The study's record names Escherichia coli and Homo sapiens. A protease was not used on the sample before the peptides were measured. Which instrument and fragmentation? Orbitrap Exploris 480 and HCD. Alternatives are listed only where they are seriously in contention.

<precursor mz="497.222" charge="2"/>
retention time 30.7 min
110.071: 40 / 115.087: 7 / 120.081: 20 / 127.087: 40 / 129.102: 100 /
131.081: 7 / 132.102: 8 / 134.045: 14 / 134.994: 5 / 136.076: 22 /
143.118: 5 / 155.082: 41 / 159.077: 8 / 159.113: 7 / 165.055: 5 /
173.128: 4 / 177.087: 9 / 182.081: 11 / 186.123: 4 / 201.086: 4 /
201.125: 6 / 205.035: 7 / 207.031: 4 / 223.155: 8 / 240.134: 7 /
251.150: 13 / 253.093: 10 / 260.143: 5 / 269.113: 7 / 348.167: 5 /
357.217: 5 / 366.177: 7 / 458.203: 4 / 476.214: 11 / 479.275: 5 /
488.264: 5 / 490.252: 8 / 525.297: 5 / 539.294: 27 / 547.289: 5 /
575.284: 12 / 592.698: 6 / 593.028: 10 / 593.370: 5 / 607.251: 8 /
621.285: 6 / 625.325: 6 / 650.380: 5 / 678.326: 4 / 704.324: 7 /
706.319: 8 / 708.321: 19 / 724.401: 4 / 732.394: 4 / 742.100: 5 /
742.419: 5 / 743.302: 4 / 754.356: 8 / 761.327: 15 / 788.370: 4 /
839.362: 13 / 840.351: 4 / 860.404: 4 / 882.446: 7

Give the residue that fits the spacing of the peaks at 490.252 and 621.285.
gap=131.033; residue=methionine (M); residue mass=131.040

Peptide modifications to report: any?
Modifications to report: none.

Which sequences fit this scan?
GPMSMKEVD (99%)

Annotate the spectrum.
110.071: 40 [?] / 115.087: 7 [?] / 120.081: 20 [?] / 127.087: 40 [a2] / 129.102: 100 [?] /
131.081: 7 [?] / 132.102: 8 [?] / 134.045: 14 [y1] / 134.994: 5 [?] / 136.076: 22 [?] /
143.118: 5 [?] / 155.082: 41 [b2] / 159.077: 8 [?] / 159.113: 7 [?] / 165.055: 5 [?] /
173.128: 4 [?] / 177.087: 9 [?] / 182.081: 11 [?] / 186.123: 4 [?] / 201.086: 4 [?] /
201.125: 6 [?] / 205.035: 7 [?] / 207.031: 4 [?] / 223.155: 8 [?] / 240.134: 7 [?] /
251.150: 13 [?] / 253.093: 10 [?] / 260.143: 5 [?] / 269.113: 7 [?] / 348.167: 5 [?] /
357.217: 5 [?] / 366.177: 7 [?] / 458.203: 4 [?] / 476.214: 11 [int SMKE] / 479.275: 5 [?] /
488.264: 5 [?] / 490.252: 8 [y4] / 525.297: 5 [?] / 539.294: 27 [?] / 547.289: 5 [?] /
575.284: 12 [?] / 592.698: 6 [?] / 593.028: 10 [?] / 593.370: 5 [?] / 607.251: 8 [?] /
621.285: 6 [y5] / 625.325: 6 [?] / 650.380: 5 [?] / 678.326: 4 [?] / 704.324: 7 [?] /
706.319: 8 [?] / 708.321: 19 [y6] / 724.401: 4 [?] / 732.394: 4 [?] / 742.100: 5 [?] /
742.419: 5 [?] / 743.302: 4 [?] / 754.356: 8 [?] / 761.327: 15 [b7] / 788.370: 4 [?] /
839.362: 13 [y7] / 840.351: 4 [?] / 860.404: 4 [b8] / 882.446: 7 [?]